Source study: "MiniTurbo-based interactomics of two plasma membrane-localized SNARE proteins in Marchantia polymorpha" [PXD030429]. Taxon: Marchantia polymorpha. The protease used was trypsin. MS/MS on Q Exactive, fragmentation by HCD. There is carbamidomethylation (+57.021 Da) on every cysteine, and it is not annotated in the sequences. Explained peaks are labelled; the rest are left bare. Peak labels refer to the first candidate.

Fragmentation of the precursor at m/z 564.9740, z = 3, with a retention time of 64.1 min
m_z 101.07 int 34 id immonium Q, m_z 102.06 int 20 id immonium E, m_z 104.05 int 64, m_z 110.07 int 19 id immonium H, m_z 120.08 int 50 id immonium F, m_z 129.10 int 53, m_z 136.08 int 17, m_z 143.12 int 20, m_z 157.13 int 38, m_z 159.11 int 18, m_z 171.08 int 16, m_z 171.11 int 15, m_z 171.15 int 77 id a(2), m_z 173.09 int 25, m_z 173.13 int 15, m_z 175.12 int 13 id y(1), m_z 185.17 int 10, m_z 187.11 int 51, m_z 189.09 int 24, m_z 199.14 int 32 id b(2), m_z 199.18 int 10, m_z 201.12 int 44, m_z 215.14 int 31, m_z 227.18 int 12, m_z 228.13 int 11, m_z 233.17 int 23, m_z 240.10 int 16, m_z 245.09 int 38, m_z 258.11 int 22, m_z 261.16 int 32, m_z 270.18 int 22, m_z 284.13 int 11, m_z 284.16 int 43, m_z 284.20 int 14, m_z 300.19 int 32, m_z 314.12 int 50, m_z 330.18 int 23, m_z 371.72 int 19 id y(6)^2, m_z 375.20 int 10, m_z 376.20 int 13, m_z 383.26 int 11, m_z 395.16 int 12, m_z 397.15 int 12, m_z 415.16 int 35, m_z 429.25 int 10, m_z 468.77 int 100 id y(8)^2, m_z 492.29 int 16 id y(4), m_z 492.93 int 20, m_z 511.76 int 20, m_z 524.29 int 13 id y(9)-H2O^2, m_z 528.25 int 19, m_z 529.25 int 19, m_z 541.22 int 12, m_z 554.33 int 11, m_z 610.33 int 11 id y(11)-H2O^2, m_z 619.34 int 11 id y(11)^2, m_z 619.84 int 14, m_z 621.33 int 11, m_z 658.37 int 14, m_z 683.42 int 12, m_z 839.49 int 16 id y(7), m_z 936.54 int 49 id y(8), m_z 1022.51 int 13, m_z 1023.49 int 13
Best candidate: VVQEATEPPHLVFAR
Estimated confidence: confident
Next best: -
Molecular formula: C77H121N21O22
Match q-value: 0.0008
Protein match: Uncharacterized protein (AXG93_3105s1360, A0A176WJ73)
Protein's organism: Marchantia polymorpha
Precursor neutral mass: 1691.900 Da